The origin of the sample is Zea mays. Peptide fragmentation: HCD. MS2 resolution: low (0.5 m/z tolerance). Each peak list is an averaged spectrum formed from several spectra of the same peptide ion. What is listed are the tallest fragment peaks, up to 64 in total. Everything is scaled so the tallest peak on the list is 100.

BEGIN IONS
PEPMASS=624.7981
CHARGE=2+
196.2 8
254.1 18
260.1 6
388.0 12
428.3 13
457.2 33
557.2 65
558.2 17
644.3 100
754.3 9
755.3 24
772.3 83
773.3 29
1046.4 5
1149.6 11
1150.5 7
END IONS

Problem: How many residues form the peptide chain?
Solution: Its length is 11 residues.

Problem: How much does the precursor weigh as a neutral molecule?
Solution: Take the m/z, subtract 1.00728, multiply what remains by 2, and you get 1247.582 Da.

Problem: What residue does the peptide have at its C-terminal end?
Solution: S = serine.

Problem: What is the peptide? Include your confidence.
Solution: VTEM(+15.99)QSTPRPS, 0.99

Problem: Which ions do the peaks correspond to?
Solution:
557.2	y5
644.3	y6
772.3	y7
1149.6	y10
1046.4	b9
754.3	y7-H2O
755.3	y7-NH3
558.2	y5 iso1
773.3	y7 iso1
1150.5	y10 iso1

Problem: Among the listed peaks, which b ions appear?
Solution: b9.

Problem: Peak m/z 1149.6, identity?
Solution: What appears at m/z 1149.6 is y10, namely the last 10 residues (TEMQSTPRPS), charge 1+.